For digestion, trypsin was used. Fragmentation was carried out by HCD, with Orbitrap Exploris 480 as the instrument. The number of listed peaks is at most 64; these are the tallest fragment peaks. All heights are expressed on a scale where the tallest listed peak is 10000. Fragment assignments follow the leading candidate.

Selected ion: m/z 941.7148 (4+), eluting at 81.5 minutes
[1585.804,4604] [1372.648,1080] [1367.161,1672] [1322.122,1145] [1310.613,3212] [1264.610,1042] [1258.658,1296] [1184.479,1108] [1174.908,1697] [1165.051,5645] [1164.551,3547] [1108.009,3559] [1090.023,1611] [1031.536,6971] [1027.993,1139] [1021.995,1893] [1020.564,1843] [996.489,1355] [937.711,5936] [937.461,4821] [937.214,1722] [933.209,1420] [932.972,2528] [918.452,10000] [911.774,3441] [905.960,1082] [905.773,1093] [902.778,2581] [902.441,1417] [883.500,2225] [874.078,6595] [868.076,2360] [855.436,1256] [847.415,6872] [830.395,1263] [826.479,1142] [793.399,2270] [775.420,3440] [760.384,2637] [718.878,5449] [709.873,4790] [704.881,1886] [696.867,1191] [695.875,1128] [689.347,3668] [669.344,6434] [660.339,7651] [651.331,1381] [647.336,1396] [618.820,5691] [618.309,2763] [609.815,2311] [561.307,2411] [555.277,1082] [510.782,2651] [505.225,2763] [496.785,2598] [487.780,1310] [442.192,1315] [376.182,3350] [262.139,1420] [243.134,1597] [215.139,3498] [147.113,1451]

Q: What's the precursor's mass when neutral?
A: 3762.830 Da, obtained as 4 × (m/z − 1.00728).

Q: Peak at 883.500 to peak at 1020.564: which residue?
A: The spacing comes out at 137.064. That corresponds to histidine (H), residue mass 137.059.

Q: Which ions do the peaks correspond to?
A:
147.113 → y1 +K
262.139 → y2 +D
376.182 → y3 +N
505.225 → y4 +E
618.309 → y5 +L
689.347 → y6 +A
760.384 → y7 +A
847.415 → y8 +S
918.452 → y9 +A
1031.536 → y10 +I
1258.658 → y12 +NI
1585.804 → y15 +PTE
793.399 → y15^2
1027.993 → y19^2
1108.009 → y20^2 +C(cam)
1164.551 → y21^2 +L
1264.610 → y23^2 +TV
1322.122 → y24^2 +D
1372.648 → y25^2 +T
243.134 → b2 +EI
826.479 → b7
883.500 → b8 +G
1020.564 → b9 +H
510.782 → b9^2
561.307 → b10^2 +T
618.820 → b11^2 +D
669.344 → b12^2 +T
718.878 → b13^2 +V
775.420 → b14^2 +L
855.436 → b15^2 +C(cam)
905.960 → b16^2 +T
1090.023 → b19^2 +AC(cam)H
1310.613 → b23^2
874.078 → b23^3
1367.161 → b24^2 +I
911.774 → b24^3
830.395 → y8-NH3
609.815 → b11-H2O^2
660.339 → b12-H2O^2
709.873 → b13-H2O^2
932.972 → b17-NH3^2
215.139 → a2
937.214 → precursor-H2O^4
937.461 → precursor-NH3^4
442.192 → int PTEN
555.277 → int PTENI
937.711 → precursor-NH3^4 13C
1165.051 → y21^2 13C

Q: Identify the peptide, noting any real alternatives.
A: {"EIVQRLSGHTDTVLC(cam)TAC(cam)HPTENIIASAALENDK": 0.99}

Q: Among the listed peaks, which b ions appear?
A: b2, b7, b8, b9, b10, b11, b12, b13, b14, b15, b16, b19, b23 and b24.

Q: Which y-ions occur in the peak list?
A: y1, y2, y3, y4, y5, y6, y7, y8, y9, y10, y12, y15, y19, y20, y21, y23, y24 and y25.